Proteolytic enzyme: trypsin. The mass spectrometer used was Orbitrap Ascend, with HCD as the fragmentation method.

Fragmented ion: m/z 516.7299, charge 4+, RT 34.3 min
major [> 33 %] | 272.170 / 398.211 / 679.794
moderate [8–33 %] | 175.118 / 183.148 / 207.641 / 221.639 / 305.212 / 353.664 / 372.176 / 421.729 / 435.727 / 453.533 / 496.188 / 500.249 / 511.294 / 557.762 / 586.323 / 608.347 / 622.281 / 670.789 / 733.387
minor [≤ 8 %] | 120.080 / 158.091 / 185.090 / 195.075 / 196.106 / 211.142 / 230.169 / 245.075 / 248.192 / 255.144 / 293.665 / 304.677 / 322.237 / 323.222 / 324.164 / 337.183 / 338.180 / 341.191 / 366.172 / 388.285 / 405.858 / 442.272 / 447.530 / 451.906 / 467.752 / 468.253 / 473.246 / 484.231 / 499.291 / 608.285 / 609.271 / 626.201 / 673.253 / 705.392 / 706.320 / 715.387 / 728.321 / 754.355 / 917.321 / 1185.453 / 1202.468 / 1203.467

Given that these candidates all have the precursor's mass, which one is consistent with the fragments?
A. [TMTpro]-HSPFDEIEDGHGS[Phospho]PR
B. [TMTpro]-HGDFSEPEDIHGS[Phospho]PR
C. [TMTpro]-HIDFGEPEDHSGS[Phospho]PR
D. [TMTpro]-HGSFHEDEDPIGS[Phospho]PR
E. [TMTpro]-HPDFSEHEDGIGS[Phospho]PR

The answer is D. Compare the matched b and y ions: 5 for A, 6 for B, 5 for C, 20 for D and 7 for E.

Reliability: confident
Peak assignments:
* 175.118 = y_1
* 272.170 = y_2
* 496.188 = y_4
* 609.271 = y_5
* 706.320 = y_6
* 353.664 = y_6++
* 442.272 = b_1
* 221.639 = b_1++
* 499.291 = b_2
* 586.323 = b_3
* 293.665 = b_3++
* 733.387 = b_4
* 435.727 = b_5++
* 500.249 = b_6++
* 557.762 = b_7++
* 372.176 = b_7+++
* 622.281 = b_8++
* 679.794 = b_9++
* 453.533 = b_9+++
* 728.321 = b_10++
* 158.091 = y_1-NH3
* 255.144 = y_2-NH3
* 341.191 = y_3-H3PO4
* 398.211 = y_4-H3PO4
* 511.294 = y_5-H3PO4
* 608.347 = y_6-H3PO4
* 304.677 = y_6-H3PO4++
* 670.789 = b_9-H2O++
* 705.392 = a_4
* 183.148 = int PI-CO
* 211.142 = int PI
* 245.075 = int ED
* 120.080 = imm F
* 305.212 = whole tag